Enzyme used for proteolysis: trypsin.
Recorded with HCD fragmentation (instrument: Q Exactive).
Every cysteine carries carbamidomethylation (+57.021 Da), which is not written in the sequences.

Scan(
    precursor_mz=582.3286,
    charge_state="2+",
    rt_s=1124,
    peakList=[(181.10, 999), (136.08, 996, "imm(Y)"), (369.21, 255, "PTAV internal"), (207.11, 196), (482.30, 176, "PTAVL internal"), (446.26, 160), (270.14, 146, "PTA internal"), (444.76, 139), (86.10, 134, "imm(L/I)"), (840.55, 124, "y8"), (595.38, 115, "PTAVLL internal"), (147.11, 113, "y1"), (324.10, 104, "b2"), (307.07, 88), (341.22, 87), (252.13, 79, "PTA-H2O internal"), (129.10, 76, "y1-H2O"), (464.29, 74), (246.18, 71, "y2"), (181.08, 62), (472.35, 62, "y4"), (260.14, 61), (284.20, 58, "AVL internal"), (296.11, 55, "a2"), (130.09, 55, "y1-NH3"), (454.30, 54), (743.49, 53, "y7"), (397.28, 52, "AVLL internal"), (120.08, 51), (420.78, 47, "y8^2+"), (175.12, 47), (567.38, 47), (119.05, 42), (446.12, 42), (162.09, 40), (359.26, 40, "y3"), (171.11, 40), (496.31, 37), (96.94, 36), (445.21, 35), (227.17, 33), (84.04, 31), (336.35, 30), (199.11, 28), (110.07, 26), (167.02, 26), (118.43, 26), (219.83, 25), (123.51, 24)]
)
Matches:
  YCPTAVLLVK (0.99)
PTMs: only the fixed ones; Elemental formula: C54H90N12O14S; Calculated monoisotopic mass: 1162.6420 Da; Explained intensity: 52%; Backbone bonds with an ion: 6 of 9; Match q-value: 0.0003; Precursor neutral mass: 1162.643 Da